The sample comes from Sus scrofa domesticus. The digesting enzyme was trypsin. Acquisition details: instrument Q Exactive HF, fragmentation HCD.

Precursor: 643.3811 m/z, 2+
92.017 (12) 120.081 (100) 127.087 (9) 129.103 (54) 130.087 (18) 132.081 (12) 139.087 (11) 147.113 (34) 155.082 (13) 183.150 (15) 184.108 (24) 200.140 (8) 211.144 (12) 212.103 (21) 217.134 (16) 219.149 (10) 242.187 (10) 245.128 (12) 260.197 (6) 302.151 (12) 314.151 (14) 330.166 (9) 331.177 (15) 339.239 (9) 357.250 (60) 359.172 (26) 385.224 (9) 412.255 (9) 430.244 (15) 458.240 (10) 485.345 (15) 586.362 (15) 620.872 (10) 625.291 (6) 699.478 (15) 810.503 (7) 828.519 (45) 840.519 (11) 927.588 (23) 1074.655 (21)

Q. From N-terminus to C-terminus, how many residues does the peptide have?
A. Number of residues: 11.

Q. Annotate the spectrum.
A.
120.081  immonium F
129.103  y1-H2O
130.087  y1-NH3
147.113  y1
183.150  int. PI-CO
184.108  a2
211.144  int. PI
212.103  b2
217.134  int. PF-CO
242.187  y2-H2O
245.128  int. PF
260.197  y2
330.166  int. VET
331.177  a3
339.239  y3-H2O
357.250  y3
359.172  b3
430.244  a4
458.240  b4
485.345  y4
586.362  y10²⁺
699.478  y6
810.503  y7-H2O
828.519  y7
927.588  y8
1074.655  y9

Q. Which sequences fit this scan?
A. [Carbamidomethyl]-GPFVETLKPIK 90%